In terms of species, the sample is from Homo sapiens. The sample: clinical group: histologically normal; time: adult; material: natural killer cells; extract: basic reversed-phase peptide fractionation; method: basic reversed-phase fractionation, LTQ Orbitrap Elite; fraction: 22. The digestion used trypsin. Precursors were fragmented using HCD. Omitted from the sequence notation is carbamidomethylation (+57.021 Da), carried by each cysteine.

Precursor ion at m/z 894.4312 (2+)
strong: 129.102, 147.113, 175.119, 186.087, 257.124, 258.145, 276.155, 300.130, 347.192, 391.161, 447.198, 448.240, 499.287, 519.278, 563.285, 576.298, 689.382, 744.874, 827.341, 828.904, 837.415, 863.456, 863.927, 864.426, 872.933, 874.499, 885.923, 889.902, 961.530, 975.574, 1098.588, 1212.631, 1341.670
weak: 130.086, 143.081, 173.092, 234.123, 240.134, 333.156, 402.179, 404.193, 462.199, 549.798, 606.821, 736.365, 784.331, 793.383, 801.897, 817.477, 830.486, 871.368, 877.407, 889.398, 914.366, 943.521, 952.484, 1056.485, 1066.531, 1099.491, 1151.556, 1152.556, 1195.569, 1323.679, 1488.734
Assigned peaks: 147.113 -> y1 +K; 276.155 -> y2 +E; 347.192 -> y3 +A; 448.240 -> y4 +T; 519.278 -> y5 +A; 576.298 -> y6 +G; 689.382 -> y7 +L; 817.477 -> y8 +K; 874.499 -> y9 +G; 961.530 -> y10 +S; 1098.588 -> y11 +H; 549.798 -> y11(2+); 1212.631 -> y12 +N; 606.821 -> y12(2+); 1341.670 -> y13 +E; 1488.734 -> y14 +F; 744.874 -> y14(2+); 801.897 -> y15(2+) +N; 837.415 -> y16(2+) +A; 186.087 -> b2 +[Carbamyl]-AA; 300.130 -> b3 +N; 447.198 -> b4 +F; 827.341 -> b7 +ENH; 914.366 -> b8 +S; 1099.491 -> b10 +GK; 129.102 -> y1-H2O; 130.086 -> y1-NH3; 258.145 -> y2-H2O; 943.521 -> y10-H2O; 736.365 -> y14-NH3(2+); 793.383 -> y15-NH3(2+); 828.904 -> y16-NH3(2+); 885.923 -> parent-NH3(2+); 173.092 -> internal AT; 333.156 -> internal ANF; 391.161 -> internal NFE; 462.199 -> internal ANFE
Candidates:
1. [Carbamyl]-AANFENHSGKLGATAEK	99%
Modifications: carbamylation on the N-terminus
Precursor error: -6.7 ppm
Share of listed intensity explained: 69%
Source protein: Vinculin (VCL, P18206)
Species: Homo sapiens
Measured neutral mass: 1786.848 Da